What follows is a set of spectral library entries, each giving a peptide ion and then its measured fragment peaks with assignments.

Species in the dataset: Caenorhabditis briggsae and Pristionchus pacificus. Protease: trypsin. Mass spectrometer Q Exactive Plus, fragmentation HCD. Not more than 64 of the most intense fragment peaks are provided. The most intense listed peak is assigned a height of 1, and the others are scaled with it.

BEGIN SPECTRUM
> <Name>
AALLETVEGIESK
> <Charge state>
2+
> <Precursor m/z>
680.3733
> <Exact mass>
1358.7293
mz,I(rel),Ion
256.166,1.000,b3
991.496,0.828,y9
862.452,0.641,y8
1104.580,0.429,y10
662.336,0.267,y6
533.293,0.247,y5
143.082,0.228,b2
211.144,0.210,
227.176,0.197,int. LL
761.406,0.192,y7
199.181,0.175,int. LL-CO
159.092,0.163,
363.187,0.149,y3
234.145,0.145,y2
341.255,0.135,a4
973.483,0.135,y9-H2O
369.250,0.130,b4
120.081,0.117,
115.087,0.106,a2
243.134,0.099,int. LE
345.178,0.095,y3-H2O
173.129,0.094,int. TV-CO
385.209,0.081,
129.103,0.074,y1-H2O
215.139,0.073,int. LE-CO
134.993,0.069,
1217.671,0.068,y11
147.113,0.068,y1
130.066,0.067,
171.112,0.065,int. GI
543.789,0.062,y10-H2O^2+
185.129,0.061,int. AL
350.983,0.061,
101.072,0.059,
201.124,0.056,int. TV
961.523,0.056,
143.118,0.054,int. GI-CO
470.297,0.052,a5
157.134,0.048,int. AL-CO
993.483,0.048,
110.072,0.047,
356.218,0.047,int. LLE
498.291,0.047,b5
671.864,0.045,precursor-NH3^2+
600.330,0.045,y11-H2O^2+
566.366,0.044,
458.310,0.043,
171.150,0.043,
298.212,0.041,int. ALL
300.156,0.041,int. EGI
476.272,0.040,y4
329.000,0.038,
136.076,0.037,
314.172,0.037,
670.844,0.035,
130.087,0.035,y1-NH3
886.448,0.035,
1086.555,0.034,
272.125,0.034,
671.367,0.034,precursor-H2O^2+
352.981,0.032,
102.056,0.032,E immonium
609.332,0.032,y11^2+
96.469,0.032,
END SPECTRUM
Match confidence: high

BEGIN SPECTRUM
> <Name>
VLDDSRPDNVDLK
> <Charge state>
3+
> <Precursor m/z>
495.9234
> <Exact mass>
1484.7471
mz,I(rel),Ion
637.305,1.000,y11^2+
185.165,0.790,a2
693.847,0.593,y12^2+
260.197,0.531,y2
522.278,0.397,y9^2+
129.102,0.306,y1-H2O
147.113,0.306,y1
1014.413,0.305,
213.160,0.213,b2
1127.498,0.177,
579.791,0.144,y10^2+
130.086,0.106,y1-NH3
784.356,0.097,
125.108,0.084,
486.293,0.075,
899.389,0.069,
285.124,0.051,
356.178,0.050,
486.769,0.049,
110.072,0.049,
120.081,0.049,
375.223,0.045,y3
588.343,0.045,
242.187,0.044,y2-H2O
628.298,0.042,y11-H2O^2+
355.677,0.040,
276.156,0.038,
837.386,0.037,
686.272,0.036,
564.252,0.035,
674.325,0.034,
136.076,0.034,
1240.568,0.034,
183.149,0.033,
201.123,0.033,int. LD-CO
762.388,0.031,
573.285,0.028,
243.649,0.027,
597.324,0.026,
800.424,0.025,
474.193,0.025,int. DDSR
229.119,0.025,int. LD
507.710,0.024,
524.283,0.024,
799.355,0.023,
258.145,0.023,
684.837,0.022,y12-H2O^2+
624.295,0.022,
211.144,0.020,
240.134,0.020,
714.406,0.018,
355.174,0.018,
367.712,0.018,
861.453,0.018,
179.082,0.018,
1012.482,0.017,
898.436,0.017,
619.300,0.017,
1014.212,0.016,
610.297,0.016,
251.103,0.016,
440.766,0.016,
801.413,0.016,
572.282,0.015,
END SPECTRUM
Match confidence: high

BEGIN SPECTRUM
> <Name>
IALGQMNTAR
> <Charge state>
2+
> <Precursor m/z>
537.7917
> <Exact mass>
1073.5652
mz,I(rel),Ion
86.097,1.000,L/I immonium
480.749,0.891,
602.326,0.398,
749.392,0.358,
299.062,0.350,
185.129,0.321,b2
212.103,0.298,
777.369,0.252,y7
425.177,0.244,
175.119,0.233,y1
474.268,0.225,
281.124,0.205,
345.224,0.201,
472.236,0.197,
157.134,0.190,a2
863.433,0.177,
301.059,0.171,
309.119,0.166,
416.039,0.161,
890.452,0.157,y8
129.103,0.151,
167.055,0.136,
136.076,0.128,
101.072,0.112,Q immonium
242.113,0.109,
120.081,0.108,
408.151,0.103,
520.250,0.101,
428.193,0.101,
147.113,0.100,
337.112,0.097,
84.082,0.094,
499.275,0.092,
529.255,0.087,
504.110,0.083,
86.061,0.082,
592.288,0.078,y5
456.187,0.077,
430.231,0.075,
521.237,0.074,
396.188,0.073,
185.165,0.071,
199.144,0.063,
110.072,0.063,
831.468,0.063,
961.483,0.063,y9
509.261,0.062,
417.034,0.061,
84.045,0.061,Q-NH3 immonium
997.537,0.060,
732.400,0.059,
450.199,0.058,
397.185,0.058,
379.161,0.058,
456.257,0.057,
846.415,0.057,
360.028,0.056,
720.343,0.055,y6
115.051,0.054,
102.055,0.054,
239.095,0.053,
458.271,0.053,
473.216,0.053,
133.043,0.051,
END SPECTRUM
Match confidence: high